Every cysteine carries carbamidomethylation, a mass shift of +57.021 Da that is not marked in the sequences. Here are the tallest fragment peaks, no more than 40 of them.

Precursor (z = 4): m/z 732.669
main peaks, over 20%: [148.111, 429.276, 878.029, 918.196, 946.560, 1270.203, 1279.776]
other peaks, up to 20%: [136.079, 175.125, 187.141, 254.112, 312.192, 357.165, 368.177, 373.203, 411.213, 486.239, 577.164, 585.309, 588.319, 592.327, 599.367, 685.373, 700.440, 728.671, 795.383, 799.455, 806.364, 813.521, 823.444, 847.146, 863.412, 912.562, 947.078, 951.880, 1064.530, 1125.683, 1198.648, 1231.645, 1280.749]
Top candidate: (me2)-FTIAASFGNVHGVYK(me2)PGNVVLTPTILR [about even]
Neutral mass: 2926.647 Da
Annotation:
a1 148.11
internal LTP 312.19
y6 700.44
y22^3 799.46
y7 813.52
b8 823.44
y16^2 878.03
y26^3 918.20
y17^2 946.56
y10 1125.68
y12 1279.78

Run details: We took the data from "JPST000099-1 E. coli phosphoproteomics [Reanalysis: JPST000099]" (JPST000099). organism=Escherichia coli. Sample details: extract: phosphopeptide enrichment. Digestion of the proteins employed trypsin. Acquired on TripleTOF 5600.